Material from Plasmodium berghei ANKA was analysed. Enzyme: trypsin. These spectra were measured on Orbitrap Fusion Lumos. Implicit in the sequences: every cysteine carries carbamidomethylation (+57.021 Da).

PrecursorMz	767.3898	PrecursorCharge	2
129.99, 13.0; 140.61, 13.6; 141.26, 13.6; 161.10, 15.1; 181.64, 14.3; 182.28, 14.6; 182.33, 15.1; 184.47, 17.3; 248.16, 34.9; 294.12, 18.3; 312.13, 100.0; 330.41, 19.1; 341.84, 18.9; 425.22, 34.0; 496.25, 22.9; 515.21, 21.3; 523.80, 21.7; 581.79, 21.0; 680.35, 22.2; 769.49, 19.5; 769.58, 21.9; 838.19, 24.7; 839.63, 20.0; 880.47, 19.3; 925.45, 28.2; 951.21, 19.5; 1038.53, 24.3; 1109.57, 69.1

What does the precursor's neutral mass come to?
1532.765 Da [(m/z − 1.00728) × 2].

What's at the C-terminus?
K (lysine).

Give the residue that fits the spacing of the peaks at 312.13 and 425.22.
The gap is 113.09, which matches leucine or isoleucine (L/I), residue mass 113.08.

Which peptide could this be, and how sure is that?
SSHIALECFLQTK (99%)

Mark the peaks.
* 248.16 = y2
* 925.45 = y7
* 1038.53 = y8
* 1109.57 = y9
* 680.35 = y11++
* 312.13 = b3
* 425.22 = b4
* 496.25 = b5
* 294.12 = b3-H2O

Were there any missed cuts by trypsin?
Zero missed sites.

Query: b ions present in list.
b3, b4 and b5.

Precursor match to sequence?
Expected m/z 767.3901; deviation -0.4 ppm.